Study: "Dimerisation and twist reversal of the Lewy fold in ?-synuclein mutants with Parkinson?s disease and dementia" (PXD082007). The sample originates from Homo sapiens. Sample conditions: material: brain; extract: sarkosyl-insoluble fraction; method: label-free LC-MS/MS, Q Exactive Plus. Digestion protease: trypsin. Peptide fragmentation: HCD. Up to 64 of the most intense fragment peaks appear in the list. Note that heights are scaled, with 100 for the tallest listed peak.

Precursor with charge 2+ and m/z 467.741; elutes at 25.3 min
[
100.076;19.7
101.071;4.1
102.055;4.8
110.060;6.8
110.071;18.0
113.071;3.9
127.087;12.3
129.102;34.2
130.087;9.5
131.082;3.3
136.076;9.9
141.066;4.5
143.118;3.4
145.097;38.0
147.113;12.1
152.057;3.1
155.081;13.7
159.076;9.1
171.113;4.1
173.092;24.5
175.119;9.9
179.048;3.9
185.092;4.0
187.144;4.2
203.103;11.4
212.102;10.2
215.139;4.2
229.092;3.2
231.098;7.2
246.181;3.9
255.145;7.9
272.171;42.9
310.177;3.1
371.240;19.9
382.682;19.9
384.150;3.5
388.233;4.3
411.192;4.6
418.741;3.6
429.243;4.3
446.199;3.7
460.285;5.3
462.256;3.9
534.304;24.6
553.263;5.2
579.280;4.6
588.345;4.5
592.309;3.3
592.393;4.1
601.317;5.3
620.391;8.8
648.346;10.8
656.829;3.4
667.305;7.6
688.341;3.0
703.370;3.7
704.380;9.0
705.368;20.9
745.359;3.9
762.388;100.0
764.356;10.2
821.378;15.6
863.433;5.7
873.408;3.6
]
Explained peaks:
ion	m/z
internal TG-CO	131.082
Y immonium	136.076
internal TG-H2O	141.066
a2	145.097
b2-H2O	155.081
internal TG	159.076
b2	173.092
y1	175.119
b3-H2O	212.102
internal GGN	229.092
y2-NH3	255.145
y2	272.171
y3	371.240
b5-NH3	384.150
y4	534.304
y5	648.346
y6-NH3	688.341
y6	705.368
y7-NH3	745.359
y7	762.388
y8	863.433
Proposed sequence: ATGGNYVPR
Confidence in the match: 99%
Other contenders: none
PTMs: none
Formula: C40H63N13O13
Theoretical neutral mass: 933.4668 Da
Backbone bonds with an ion: 8 of 8
Protein match: Tubulin beta-4A chain (TUBB4A, P04350)
Position in protein: 54-62
Order not shown by the fragments: none